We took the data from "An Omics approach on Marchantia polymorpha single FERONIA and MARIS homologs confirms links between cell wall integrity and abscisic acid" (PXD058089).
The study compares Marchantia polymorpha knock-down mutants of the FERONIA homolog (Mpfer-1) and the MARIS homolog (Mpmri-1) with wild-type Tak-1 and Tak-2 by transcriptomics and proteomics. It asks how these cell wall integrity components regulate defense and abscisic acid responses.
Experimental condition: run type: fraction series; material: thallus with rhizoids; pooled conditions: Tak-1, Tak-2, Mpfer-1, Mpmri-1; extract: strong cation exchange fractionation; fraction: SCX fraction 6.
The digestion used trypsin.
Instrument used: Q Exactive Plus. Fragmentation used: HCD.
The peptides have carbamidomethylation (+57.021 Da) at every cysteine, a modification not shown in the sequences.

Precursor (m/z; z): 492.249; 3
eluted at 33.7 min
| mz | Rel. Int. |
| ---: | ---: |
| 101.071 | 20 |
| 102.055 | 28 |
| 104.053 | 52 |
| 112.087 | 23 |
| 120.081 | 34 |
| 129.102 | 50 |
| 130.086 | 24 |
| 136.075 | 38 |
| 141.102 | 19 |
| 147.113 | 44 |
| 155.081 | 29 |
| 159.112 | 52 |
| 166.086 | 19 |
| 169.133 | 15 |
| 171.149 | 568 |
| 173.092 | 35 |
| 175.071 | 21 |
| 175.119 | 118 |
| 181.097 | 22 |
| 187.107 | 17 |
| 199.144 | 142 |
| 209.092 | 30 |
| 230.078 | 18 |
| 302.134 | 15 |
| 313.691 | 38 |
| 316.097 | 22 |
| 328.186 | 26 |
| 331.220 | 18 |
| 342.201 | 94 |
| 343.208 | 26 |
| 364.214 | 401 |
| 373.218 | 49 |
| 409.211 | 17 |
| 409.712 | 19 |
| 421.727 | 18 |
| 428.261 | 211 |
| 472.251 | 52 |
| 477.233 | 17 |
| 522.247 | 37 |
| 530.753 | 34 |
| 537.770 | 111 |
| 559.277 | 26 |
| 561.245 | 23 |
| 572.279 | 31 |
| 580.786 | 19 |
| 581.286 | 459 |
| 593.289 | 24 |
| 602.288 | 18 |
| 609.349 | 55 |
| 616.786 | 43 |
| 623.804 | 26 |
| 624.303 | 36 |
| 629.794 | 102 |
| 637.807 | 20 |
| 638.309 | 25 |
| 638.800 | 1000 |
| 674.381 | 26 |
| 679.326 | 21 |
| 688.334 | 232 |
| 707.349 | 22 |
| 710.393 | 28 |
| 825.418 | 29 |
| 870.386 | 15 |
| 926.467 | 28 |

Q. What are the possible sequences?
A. VVDSMTDTPRPTR [confident, 99%]

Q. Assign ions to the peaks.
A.
immonium M 104.053
immonium R-NH3 112.087
a2 171.149
y1 175.119
b2 199.144
int(VDS) 302.134
y5++ 313.691
y6++ 364.214
y3 373.218
y7++ 421.727
y8++ 472.251
y9++ 537.770
y10-H2O++ 572.279
y10++ 581.286
y5-NH3 609.349
y11-H2O++ 629.794
y11++ 638.800
y12-H2O++ 679.326
y12++ 688.334
y6-NH3 710.393
y7-NH3 825.418
y8-NH3 926.467